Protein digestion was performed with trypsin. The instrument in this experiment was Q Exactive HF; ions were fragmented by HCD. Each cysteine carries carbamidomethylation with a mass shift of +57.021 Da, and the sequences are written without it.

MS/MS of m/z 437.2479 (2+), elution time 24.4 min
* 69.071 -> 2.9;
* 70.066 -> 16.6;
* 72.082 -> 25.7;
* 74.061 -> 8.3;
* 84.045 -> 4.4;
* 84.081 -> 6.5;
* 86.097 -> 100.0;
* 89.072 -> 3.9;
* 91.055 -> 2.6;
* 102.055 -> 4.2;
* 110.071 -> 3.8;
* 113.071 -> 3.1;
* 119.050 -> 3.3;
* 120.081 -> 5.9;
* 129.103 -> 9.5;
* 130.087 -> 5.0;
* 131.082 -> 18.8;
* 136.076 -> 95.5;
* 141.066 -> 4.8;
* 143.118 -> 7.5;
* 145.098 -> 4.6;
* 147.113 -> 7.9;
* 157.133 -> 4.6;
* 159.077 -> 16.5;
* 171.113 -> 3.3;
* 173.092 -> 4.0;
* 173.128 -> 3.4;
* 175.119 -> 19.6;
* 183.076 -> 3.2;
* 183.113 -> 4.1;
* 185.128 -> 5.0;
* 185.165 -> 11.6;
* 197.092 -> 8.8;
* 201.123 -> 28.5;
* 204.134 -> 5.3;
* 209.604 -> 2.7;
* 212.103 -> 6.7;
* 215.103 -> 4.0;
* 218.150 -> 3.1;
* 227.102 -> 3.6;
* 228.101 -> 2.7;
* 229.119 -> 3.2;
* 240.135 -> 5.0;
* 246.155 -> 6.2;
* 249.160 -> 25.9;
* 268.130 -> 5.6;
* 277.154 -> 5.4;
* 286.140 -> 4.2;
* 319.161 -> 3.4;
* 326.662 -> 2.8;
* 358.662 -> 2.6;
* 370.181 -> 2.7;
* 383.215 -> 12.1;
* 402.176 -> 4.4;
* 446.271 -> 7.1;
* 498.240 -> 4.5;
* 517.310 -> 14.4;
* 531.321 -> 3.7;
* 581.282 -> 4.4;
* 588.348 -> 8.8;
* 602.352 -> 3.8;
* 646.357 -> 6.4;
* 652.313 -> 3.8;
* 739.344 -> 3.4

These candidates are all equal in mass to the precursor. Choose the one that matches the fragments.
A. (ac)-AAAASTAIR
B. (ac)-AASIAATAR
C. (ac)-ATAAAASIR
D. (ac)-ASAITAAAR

C fits best. Tally of matched b and y ions: 1 for A, 3 for B, 6 for C and 3 for D.

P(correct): 99%
What each peak is: 74.06 [immonium T]; 86.10 [immonium L/I]; 175.12 [y1+]; 197.09 [b2-H2O+]; 215.10 [b2+]; 268.13 [b3-H2O+]; 286.14 [b3+]; 446.27 [y4+]; 517.31 [y5+]; 588.35 [y6+]